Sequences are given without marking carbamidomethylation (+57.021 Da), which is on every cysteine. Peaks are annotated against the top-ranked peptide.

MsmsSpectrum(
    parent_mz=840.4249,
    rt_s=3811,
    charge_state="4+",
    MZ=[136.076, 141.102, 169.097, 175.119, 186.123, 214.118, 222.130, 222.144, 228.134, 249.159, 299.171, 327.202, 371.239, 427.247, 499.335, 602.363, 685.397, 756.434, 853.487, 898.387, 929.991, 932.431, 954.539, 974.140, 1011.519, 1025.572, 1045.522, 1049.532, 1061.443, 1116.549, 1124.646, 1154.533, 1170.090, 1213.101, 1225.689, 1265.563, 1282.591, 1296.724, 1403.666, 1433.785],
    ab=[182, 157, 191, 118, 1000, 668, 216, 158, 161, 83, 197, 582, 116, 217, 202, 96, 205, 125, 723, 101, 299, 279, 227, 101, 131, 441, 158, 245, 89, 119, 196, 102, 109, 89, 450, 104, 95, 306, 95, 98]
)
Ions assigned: 175.119 [y1 +R]; 371.239 [y3 +PV]; 186.123 [y3^2]; 499.335 [y4 +K]; 685.397 [y6 +GE]; 756.434 [y7 +A]; 853.487 [y8 +P]; 427.247 [y8^2]; 954.539 [y9 +T]; 1025.572 [y10 +A]; 1124.646 [y11 +V]; 1225.689 [y12 +T]; 1296.724 [y13 +A]; 1433.785 [y14 +H]; 929.991 [y18^2]; 1011.519 [y19^2 +Y]; 1213.101 [y23^2]; 214.118 [b2 +NV]; 327.202 [b3 +I]; 141.102 [PA-CO internal]; 169.097 [PA internal]; 136.076 [imm. Y]
Best match: NVIIWGNHSSTQYPDVNHATVATPAGEKPVR
Confidence: secure, 99%
PTMs: none; Bond coverage: 17 of 30; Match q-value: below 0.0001; Protein: Malate dehydrogenase (KK1_023424, A0A151T1Y5); Location: 181-211; Measured neutral mass: 3357.670 Da

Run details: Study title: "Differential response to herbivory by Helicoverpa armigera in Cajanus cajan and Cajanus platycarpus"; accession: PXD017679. The origin of the sample is Cajanus cajan. Experimental condition: material: leaf. Proteolysis was carried out with trypsin. For these measurements the instrument was Q Exactive HF.